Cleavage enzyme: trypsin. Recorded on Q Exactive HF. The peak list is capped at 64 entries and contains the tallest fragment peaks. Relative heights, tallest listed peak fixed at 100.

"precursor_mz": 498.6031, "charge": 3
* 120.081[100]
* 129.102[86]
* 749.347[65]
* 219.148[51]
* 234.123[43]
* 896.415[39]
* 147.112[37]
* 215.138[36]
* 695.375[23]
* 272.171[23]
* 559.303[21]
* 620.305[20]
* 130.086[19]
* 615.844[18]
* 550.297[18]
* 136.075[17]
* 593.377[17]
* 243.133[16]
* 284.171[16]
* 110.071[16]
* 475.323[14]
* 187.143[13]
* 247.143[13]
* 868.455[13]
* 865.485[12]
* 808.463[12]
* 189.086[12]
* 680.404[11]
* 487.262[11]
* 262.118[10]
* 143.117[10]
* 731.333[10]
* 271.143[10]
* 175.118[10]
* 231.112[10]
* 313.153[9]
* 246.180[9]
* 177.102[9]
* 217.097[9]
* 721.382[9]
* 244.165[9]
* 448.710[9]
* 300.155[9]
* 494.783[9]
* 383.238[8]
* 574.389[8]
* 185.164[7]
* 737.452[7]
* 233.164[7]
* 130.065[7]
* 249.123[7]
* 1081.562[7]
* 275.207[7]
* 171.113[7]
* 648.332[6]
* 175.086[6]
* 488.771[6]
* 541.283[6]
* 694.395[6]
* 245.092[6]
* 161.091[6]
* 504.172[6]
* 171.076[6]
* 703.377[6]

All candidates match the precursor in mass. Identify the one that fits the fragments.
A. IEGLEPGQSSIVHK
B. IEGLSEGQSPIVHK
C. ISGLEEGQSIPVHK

B. The b and y ion matches total 7 for A, 11 for B and 7 for C.

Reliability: 99%
Annotation:
110.071  H immonium
129.102  y1-H2O
130.086  y1-NH3
147.112  y1
215.138  a2
243.133  b2
284.171  y2
300.155  b3
383.238  y3
541.283  y10^2
593.377  y5
680.404  y6
808.463  y7
865.485  y8
1081.562  y10